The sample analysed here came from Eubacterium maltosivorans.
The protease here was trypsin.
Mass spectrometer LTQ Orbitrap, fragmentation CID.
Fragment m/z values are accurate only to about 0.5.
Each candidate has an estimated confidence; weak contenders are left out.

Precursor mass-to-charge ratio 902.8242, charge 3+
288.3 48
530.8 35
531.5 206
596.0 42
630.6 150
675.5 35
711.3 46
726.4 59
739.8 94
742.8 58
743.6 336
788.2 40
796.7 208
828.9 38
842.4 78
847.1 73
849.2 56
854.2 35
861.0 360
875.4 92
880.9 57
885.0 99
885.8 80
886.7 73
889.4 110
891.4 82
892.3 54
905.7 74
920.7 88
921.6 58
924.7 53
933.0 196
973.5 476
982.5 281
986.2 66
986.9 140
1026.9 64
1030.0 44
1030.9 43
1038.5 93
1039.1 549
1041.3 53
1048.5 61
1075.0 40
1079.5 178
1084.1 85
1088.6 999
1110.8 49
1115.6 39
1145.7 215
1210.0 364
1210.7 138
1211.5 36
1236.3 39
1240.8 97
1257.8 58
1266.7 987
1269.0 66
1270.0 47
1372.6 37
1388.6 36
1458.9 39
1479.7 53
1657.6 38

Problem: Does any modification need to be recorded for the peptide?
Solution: None.

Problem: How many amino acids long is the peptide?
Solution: Number of residues: 25.

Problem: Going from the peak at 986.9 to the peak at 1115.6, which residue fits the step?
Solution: They sit 128.7 apart, and that matches glutamate (E) (residue mass 129.0).

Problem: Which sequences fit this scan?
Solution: AIEEPVRQIAENAGLEGSVIVNELR
Posterior probability: 0.99

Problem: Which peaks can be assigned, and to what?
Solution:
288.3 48 y2
530.8 35 ?
531.5 206 y4
596.0 42 ?
630.6 150 y5
675.5 35 ?
711.3 46 ?
726.4 59 ?
739.8 94 b14++
742.8 58 ?
743.6 336 y6
788.2 40 ?
796.7 208 b15++
828.9 38 ?
842.4 78 ?
847.1 73 ?
849.2 56 ?
854.2 35 ?
861.0 360 b16++
875.4 92 ?
880.9 57 ?
885.0 99 ?
885.8 80 ?
886.7 73 ?
889.4 110 b17++
891.4 82 ?
892.3 54 ?
905.7 74 b8-H2O
920.7 88 ?
921.6 58 ?
924.7 53 ?
933.0 196 b18++
973.5 476 ?
982.5 281 b19++
986.2 66 ?
986.9 140 y9
1026.9 64 ?
1030.0 44 ?
1030.9 43 ?
1038.5 93 ?
1039.1 549 b20++
1041.3 53 ?
1048.5 61 ?
1075.0 40 ?
1079.5 178 ?
1084.1 85 y20++
1088.6 999 b21++
1110.8 49 ?
1115.6 39 y10
1145.7 215 b22++
1210.0 364 b23++
1210.7 138 ?
1211.5 36 ?
1236.3 39 ?
1240.8 97 ?
1257.8 58 b24-H2O++
1266.7 987 b24++
1269.0 66 ?
1270.0 47 ?
1372.6 37 ?
1388.6 36 ?
1458.9 39 ?
1479.7 53 ?
1657.6 38 ?

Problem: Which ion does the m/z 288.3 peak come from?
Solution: m/z 288.3 is identified as y2, representing the last 2 residues (LR), charge 1+.

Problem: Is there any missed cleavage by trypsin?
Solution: 1; cleavage was missed after R7.

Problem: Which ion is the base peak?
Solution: The annotation at m/z 1088.6 is b21++, which stands for the first 21 residues (AIEEPVRQIAENAGLEGSVIV), charge 2+.